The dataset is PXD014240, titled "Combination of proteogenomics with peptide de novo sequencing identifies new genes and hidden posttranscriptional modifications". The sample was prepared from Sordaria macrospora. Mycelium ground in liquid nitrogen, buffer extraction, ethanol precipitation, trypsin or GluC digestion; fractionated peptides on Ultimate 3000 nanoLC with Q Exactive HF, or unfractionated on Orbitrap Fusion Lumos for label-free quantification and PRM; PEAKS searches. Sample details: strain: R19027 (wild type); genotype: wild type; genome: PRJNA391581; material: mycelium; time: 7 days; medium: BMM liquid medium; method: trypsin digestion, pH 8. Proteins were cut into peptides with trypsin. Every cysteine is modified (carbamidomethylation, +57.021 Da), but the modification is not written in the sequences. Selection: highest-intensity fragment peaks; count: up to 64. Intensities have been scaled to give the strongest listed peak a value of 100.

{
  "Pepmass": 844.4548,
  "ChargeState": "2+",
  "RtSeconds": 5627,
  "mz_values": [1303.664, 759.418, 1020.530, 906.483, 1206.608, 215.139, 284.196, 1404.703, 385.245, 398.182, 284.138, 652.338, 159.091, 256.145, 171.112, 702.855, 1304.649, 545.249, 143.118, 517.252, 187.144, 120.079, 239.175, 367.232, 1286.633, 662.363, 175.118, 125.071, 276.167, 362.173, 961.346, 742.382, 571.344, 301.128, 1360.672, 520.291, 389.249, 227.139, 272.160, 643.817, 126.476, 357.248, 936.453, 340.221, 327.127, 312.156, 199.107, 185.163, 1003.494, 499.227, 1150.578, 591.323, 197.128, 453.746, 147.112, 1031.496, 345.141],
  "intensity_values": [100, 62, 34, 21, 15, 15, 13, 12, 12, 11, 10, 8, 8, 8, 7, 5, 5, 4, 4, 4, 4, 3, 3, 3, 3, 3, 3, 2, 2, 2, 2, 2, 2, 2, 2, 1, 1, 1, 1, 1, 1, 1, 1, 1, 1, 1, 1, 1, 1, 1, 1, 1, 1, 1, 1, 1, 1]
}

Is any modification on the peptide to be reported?
No, none to report.

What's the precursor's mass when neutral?
Applying (m/z − 1.00728) × 2 yields 1686.895 Da.

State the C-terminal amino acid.
It is arginine (R).

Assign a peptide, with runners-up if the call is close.
GLITPWNFPAAMITR 0.99

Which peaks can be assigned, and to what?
{"F immonium": 120.079, "a_2": 143.118, "W immonium": 159.091, "b_2": 171.112, "y_1": 175.118, "int(IT-CO)": 187.144, "int(IT-H2O)": 197.128, "int(TP)": 199.107, "int(IT)": 215.139, "int(PW-CO)": 256.145, "y_2": 276.167, "int(PW)": 284.138, "b_3": 284.196, "int(WN)": 301.128, "a_4": 357.248, "b_4-H2O": 367.232, "b_4": 385.245, "y_3": 389.249, "int(PWN)": 398.182, "y_8++": 453.746, "int(TPWN)": 499.227, "y_4": 520.291, "int(PWNF)": 545.249, "y_5": 591.323, "y_11-NH3++": 643.817, "y_11++": 652.338, "y_6": 662.363, "y_12++": 702.855, "y_7-NH3": 742.382, "y_7": 759.418, "y_8": 906.483, "y_9-NH3": 1003.494, "y_9": 1020.530, "y_10": 1206.608, "y_11-NH3": 1286.633, "y_11": 1303.664, "y_12": 1404.703}

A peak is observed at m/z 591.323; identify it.
m/z 591.323 corresponds to y_5, i.e. the last 5 residues (AMITR), charge 1+.

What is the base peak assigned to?
The identity of the m/z 1303.664 peak is y_11: the last 11 residues (PWNFPAAMITR), charge 1+.